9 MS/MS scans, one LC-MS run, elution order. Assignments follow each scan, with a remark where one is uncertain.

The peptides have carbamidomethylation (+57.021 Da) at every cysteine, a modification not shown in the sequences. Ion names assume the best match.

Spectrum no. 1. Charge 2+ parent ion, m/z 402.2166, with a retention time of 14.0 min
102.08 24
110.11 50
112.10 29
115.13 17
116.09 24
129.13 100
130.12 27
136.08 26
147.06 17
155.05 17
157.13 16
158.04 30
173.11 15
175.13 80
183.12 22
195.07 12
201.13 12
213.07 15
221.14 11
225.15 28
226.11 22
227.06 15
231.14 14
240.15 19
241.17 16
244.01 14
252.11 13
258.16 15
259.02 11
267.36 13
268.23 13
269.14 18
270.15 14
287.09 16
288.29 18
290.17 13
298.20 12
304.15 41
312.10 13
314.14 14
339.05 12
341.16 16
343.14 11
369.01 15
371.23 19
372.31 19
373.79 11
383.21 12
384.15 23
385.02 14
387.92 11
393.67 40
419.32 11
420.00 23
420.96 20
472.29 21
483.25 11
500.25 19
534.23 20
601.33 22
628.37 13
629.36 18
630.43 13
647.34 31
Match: no reliable match
Measured neutral mass: 802.419 Da

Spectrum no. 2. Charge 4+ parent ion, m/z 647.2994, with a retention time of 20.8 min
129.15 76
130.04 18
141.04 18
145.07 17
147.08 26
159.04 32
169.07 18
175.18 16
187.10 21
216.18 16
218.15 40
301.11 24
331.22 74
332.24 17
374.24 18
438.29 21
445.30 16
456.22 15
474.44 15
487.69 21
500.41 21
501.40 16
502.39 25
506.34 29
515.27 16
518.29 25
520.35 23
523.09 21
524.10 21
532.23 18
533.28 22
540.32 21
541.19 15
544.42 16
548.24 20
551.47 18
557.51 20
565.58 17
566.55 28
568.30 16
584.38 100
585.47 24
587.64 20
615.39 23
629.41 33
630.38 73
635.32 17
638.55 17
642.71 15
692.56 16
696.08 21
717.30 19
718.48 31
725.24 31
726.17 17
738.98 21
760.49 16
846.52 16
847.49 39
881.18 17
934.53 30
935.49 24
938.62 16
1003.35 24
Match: no peptide assigned
Measured neutral mass: 2585.168 Da

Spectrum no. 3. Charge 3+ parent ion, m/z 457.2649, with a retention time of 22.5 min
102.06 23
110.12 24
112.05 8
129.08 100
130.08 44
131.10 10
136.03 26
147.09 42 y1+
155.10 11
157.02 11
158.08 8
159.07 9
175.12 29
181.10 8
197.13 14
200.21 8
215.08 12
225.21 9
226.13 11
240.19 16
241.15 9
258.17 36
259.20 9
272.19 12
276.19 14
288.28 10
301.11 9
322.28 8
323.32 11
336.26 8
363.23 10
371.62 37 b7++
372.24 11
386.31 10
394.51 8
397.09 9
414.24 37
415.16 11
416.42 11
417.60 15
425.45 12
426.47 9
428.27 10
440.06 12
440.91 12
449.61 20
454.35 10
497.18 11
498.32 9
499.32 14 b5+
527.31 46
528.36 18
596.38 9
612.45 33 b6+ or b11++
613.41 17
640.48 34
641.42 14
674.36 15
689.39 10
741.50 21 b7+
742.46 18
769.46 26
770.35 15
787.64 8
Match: QGKGQLELQQLK, probability 40%
Measured neutral mass: 1368.773 Da

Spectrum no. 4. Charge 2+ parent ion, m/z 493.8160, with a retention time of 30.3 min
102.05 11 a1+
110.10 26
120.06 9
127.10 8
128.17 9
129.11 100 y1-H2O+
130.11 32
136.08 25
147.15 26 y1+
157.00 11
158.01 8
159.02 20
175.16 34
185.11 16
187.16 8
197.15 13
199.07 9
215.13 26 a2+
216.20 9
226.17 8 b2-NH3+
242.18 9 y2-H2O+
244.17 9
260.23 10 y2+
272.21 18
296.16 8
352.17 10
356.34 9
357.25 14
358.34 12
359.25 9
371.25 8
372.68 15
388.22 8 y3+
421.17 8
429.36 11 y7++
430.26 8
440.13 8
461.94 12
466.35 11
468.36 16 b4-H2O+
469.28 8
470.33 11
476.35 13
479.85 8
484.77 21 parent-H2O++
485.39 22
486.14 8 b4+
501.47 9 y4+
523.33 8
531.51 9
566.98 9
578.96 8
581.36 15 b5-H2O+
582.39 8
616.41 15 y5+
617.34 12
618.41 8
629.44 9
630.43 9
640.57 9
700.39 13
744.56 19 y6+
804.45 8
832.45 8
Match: EIKDLKLK, probability 98%
PTMs: none
Share of listed intensity explained: 35%
Measured neutral mass: 985.617 Da

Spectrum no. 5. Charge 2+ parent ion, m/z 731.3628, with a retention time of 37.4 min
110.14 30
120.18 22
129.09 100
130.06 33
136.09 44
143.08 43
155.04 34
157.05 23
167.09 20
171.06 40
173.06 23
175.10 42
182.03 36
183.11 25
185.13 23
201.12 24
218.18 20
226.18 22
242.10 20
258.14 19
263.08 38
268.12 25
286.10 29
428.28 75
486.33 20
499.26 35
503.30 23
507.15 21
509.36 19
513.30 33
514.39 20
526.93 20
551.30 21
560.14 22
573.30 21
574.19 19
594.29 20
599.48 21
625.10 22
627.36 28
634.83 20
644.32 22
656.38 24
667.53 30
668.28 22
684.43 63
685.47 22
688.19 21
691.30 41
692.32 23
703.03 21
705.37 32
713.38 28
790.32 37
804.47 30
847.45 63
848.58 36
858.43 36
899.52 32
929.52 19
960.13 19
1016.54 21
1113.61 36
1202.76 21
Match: no peptide assigned
Measured neutral mass: 1460.711 Da

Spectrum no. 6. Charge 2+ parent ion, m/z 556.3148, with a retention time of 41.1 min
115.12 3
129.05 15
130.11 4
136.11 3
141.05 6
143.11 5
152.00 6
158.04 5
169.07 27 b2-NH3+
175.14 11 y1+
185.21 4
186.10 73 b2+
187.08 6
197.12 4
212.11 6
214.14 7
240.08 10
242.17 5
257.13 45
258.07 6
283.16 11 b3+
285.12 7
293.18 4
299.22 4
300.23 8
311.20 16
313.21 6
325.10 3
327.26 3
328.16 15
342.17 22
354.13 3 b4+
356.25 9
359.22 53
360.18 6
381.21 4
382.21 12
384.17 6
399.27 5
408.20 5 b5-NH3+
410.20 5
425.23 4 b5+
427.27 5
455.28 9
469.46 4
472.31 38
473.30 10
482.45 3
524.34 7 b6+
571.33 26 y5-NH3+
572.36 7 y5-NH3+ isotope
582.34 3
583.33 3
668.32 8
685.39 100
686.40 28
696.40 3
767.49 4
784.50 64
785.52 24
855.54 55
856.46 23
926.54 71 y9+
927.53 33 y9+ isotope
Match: GQPAAVPKSTR, probability 30%; GQAPAVPKSTR, probability 20%
Measured neutral mass: 1110.615 Da

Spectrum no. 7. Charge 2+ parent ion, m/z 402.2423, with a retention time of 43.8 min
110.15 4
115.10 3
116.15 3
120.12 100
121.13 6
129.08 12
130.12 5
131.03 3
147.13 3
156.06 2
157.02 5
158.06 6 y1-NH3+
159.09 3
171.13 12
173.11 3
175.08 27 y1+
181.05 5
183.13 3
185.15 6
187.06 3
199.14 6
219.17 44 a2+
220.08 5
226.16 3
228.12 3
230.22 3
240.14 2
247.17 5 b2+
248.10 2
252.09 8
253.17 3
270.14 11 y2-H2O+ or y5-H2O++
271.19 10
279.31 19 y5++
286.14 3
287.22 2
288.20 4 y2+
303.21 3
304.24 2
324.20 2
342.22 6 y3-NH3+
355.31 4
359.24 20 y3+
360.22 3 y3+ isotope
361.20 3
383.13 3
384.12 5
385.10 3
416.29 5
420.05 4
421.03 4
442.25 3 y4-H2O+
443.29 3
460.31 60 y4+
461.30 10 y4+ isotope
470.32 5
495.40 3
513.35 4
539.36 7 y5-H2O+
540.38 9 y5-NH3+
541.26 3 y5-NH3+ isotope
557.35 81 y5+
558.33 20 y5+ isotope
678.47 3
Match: FVPTALR, probability 85%
PTMs: none
Share of listed intensity explained: 54%
Measured neutral mass: 802.470 Da

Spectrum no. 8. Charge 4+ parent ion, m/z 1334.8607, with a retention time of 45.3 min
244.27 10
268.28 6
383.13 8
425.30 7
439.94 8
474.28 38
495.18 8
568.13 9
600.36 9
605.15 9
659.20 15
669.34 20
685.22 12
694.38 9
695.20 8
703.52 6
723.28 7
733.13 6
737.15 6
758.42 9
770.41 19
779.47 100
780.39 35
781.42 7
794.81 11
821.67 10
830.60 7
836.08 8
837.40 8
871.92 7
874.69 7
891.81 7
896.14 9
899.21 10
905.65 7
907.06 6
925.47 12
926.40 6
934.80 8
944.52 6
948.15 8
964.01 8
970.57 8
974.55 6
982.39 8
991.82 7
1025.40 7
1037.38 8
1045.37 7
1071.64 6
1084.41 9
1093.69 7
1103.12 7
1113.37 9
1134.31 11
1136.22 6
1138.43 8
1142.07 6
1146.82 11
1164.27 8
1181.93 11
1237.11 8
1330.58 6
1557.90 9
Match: not identified
Measured neutral mass: 5335.414 Da

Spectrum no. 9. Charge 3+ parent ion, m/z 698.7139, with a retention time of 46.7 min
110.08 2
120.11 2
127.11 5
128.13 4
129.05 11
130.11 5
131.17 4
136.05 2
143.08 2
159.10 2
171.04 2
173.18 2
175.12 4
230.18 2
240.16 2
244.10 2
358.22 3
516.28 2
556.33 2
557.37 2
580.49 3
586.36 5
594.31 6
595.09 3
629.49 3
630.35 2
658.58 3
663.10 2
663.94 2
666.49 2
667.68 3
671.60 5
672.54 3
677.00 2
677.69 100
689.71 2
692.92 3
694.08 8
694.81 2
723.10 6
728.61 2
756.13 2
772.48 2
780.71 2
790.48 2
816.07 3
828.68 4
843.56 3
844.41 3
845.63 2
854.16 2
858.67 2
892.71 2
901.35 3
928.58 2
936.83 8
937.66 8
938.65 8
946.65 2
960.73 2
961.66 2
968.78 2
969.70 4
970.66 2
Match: unknown
Measured neutral mass: 2093.120 Da

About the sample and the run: Sample source (organism): Mus musculus. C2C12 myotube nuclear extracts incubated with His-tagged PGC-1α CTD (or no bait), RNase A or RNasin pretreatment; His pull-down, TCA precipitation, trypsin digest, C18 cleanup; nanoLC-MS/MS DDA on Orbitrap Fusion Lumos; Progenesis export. Digestion protease: trypsin. Fragment tolerance: 0.5 m/z.